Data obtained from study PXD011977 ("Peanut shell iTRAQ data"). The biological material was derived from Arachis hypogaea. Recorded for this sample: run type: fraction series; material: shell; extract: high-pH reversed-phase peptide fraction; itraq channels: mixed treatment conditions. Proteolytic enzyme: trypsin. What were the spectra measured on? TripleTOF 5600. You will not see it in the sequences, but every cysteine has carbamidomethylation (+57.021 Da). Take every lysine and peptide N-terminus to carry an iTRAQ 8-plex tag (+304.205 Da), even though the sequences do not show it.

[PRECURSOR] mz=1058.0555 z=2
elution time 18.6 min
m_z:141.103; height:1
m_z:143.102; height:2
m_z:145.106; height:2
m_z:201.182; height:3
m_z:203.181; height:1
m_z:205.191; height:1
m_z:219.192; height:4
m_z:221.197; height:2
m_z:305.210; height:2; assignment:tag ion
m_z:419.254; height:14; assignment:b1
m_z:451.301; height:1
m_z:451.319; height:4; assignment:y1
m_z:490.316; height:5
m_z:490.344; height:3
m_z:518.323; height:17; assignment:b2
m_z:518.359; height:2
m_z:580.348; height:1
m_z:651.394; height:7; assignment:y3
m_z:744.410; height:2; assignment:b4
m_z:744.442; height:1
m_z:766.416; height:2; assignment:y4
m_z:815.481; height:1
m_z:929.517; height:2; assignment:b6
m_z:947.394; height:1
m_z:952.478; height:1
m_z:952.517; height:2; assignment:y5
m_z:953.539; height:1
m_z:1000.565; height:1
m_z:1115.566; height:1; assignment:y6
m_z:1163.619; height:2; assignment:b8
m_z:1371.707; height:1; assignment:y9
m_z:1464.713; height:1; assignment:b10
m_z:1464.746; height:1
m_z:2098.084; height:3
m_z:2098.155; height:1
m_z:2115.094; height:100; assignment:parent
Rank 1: NVPEANAYWDAEK 99%
Formula: C81[13C]14H143N23[15N]2O29
Calculated mass: 2114.0894 Da
Cleavages seen: 9 of 12
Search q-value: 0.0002
Source protein: Acetyltransferase component of pyruvate dehydrogenase complex (Ahy_B09g098673, A0A444XRV9)
Residues: 473-485
Protein's organism: Arachis hypogaea
Observed mass: 2114.096 Da
Order not fixed by the main ion series: P3-E4, A5-N6, A11-E12